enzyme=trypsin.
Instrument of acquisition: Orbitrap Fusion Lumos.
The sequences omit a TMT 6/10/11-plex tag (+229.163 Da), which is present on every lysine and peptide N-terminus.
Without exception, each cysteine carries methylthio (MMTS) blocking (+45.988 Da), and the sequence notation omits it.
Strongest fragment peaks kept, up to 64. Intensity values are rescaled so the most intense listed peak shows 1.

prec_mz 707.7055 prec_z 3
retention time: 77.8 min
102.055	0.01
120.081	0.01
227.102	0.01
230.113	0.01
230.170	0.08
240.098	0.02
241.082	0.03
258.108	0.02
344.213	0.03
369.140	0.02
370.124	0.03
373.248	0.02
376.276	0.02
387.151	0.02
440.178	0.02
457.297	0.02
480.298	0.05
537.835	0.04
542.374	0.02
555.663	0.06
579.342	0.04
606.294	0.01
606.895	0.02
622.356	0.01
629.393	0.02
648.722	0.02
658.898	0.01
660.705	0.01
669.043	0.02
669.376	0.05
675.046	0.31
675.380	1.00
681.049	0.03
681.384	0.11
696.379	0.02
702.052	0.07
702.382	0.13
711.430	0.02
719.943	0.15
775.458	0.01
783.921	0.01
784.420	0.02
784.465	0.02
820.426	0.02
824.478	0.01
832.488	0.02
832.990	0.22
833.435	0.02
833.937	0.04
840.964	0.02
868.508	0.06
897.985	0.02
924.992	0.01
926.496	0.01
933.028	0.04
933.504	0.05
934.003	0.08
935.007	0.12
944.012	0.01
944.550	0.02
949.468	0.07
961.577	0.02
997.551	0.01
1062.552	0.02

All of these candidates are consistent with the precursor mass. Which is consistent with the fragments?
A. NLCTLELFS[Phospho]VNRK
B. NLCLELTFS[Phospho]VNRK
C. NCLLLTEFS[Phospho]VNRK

Option A: NLCTLELFS[Phospho]VNRK. Number of matched b and y ions: 8 for A, 6 for B and 6 for C.

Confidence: confident
Ion assignments: y1 = 376.276 | y4 2+ = 373.248 | b1 = 344.213 | b2 = 457.297 | b3 = 606.294 | b5 = 820.426 | b6 = 949.468 | b7 = 1062.552 | y3-NH3 = 629.393 | y6-H3PO4 = 961.577 | y7-H3PO4 2+ = 537.835 | y9-H3PO4 2+ = 658.898 | y11-H3PO4 2+ = 783.921 | prec-H3PO4 3+ = 675.046 | Imm-E = 102.055 | Imm-F = 120.081 | whole tag = 230.170 | y11-H3PO4 2+ isotope = 784.420